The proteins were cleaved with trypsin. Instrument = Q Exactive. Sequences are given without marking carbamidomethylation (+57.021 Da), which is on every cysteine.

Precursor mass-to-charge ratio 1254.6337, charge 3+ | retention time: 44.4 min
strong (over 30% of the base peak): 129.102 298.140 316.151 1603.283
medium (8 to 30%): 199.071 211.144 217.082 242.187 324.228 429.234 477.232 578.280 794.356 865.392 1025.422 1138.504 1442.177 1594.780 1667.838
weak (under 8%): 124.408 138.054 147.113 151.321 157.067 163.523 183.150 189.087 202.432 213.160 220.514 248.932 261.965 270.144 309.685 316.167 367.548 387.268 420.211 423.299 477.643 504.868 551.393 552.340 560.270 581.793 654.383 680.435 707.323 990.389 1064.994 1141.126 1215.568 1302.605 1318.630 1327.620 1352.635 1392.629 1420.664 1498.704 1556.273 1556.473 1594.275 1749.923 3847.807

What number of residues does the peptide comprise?
Its length is 34 residues.

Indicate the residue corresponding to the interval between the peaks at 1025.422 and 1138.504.
gap=113.082; residue=leucine or isoleucine (L/I); residue mass=113.084

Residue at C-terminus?
The residue is lysine (K).

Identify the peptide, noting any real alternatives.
{"DTVIKPLLVEPEGIEREETFNTLLCASETGGSEK": "99%"}

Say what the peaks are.
129.102 -> y1-H2O, 147.113 -> y1, 183.150 -> internal PL-CO, 189.087 -> a2, 199.071 -> b2-H2O, 211.144 -> internal PL, 213.160 -> internal VI, 217.082 -> b2, 242.187 -> internal IK, 298.140 -> b3-H2O, 316.151 -> b3, 324.228 -> internal PLL, 420.211 -> y4, 423.299 -> internal PLLV, 429.234 -> b4, 477.232 -> y5, 552.340 -> internal PLLVE, 560.270 -> y6-H2O, 578.280 -> y6, 654.383 -> b6, 707.323 -> y7, 794.356 -> y8, 865.392 -> y9, 1025.422 -> y10, 1064.994 -> y19^2, 1138.504 -> y11, 1327.620 -> y24^2, 1352.635 -> y13, 1594.275 -> y29-H2O^2, 1594.780 -> y29-NH3^2, 1603.283 -> y29^2

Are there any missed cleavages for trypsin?
1, after R16.

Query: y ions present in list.
y1, y4, y5, y6, y7, y8, y9, y10, y11, y13, y19, y24 and y29.

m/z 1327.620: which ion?
The ion y24^2 gives the peak at m/z 1327.620; it corresponds to the last 24 residues (PEGIEREETFNTLLCASETGGSEK), charge 2+.